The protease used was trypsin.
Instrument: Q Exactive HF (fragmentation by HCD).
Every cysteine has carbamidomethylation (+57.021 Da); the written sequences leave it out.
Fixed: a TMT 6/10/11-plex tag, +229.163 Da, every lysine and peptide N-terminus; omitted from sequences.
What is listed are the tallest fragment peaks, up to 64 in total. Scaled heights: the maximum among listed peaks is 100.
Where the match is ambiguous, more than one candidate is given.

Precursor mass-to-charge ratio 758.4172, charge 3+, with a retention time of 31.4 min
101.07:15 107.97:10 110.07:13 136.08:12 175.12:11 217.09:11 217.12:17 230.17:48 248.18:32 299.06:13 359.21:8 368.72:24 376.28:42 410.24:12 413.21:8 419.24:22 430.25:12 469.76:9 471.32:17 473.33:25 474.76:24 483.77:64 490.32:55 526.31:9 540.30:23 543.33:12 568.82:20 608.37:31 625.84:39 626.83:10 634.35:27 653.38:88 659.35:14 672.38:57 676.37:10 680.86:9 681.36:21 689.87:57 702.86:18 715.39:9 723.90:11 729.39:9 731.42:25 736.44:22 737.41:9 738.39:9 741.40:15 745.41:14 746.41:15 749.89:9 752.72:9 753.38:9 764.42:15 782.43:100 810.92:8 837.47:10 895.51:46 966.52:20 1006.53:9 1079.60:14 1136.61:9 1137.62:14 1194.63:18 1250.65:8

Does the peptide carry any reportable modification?
No, none to report.

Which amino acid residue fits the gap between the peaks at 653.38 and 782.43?
Subtraction gives 129.05, which matches the residue mass of glutamate (E) (129.04).

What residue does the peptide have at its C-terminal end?
K (lysine).

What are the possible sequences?
LQHQTELGNQLEYNK
Confidence: near certain
Runners-up: none close

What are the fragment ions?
[(782.43, "y4"), (653.38, "y3"), (483.77, "b6^2"), (689.87, "b10^2"), (490.32, "y2"), (230.17, "tag ion"), (895.51, "y5"), (376.28, "y1"), (625.84, "b9^2"), (608.37, "b3"), (474.76, "b6-H2O^2"), (368.72, "b4^2"), (540.30, "b7^2"), (736.44, "b4"), (419.24, "b5^2"), (681.36, "b10-NH3^2"), (966.52, "b6"), (568.82, "b8^2"), (1194.63, "y8"), (471.32, "b2"), (746.41, "b11^2"), (764.42, "y4-H2O"), (101.07, "Q immonium"), (1079.60, "b7"), (1137.62, "y7"), (110.07, "H immonium"), (410.24, "b5-H2O^2"), (136.08, "Y immonium"), (837.47, "b5"), (680.86, "b10-H2O^2"), (1136.61, "b8"), (1006.53, "y6-NH3"), (737.41, "b11-H2O^2"), (413.21, "int(LGNQ)"), (810.92, "b12^2"), (1250.65, "b9")]

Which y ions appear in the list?
y1, y2, y3, y4, y5, y7 and y8.